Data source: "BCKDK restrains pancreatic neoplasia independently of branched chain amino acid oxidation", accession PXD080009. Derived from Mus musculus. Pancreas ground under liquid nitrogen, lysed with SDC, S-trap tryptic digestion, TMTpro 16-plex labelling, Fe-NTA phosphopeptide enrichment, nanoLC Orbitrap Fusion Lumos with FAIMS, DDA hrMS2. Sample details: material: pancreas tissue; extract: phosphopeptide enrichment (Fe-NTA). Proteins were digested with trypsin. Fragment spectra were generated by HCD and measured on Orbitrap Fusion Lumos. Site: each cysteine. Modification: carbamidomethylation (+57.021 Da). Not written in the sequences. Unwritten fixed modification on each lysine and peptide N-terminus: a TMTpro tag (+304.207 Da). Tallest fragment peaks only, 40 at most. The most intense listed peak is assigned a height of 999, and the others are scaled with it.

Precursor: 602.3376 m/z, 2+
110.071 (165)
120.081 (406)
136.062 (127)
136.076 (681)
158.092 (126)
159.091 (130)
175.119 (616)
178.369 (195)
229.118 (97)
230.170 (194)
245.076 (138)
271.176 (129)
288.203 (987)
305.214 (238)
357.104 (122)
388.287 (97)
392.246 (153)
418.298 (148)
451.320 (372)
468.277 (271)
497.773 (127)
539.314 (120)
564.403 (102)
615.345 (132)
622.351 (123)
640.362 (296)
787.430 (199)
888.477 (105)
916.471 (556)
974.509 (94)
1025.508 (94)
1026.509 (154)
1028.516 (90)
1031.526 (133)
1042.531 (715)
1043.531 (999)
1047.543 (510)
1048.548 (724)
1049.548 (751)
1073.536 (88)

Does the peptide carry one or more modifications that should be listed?
None.

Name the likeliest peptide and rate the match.
SFTFELR [99%]

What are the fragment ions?
175.119 is y1, 288.203 is y2, 392.246 is b1, 539.314 is b2, 640.362 is b3, 787.430 is b4, 916.471 is b5, 158.092 is y1-NH3, 271.176 is y2-NH3, 622.351 is b3-H2O, 888.477 is a5, 120.081 is immonium F, 305.214 is cleaved tag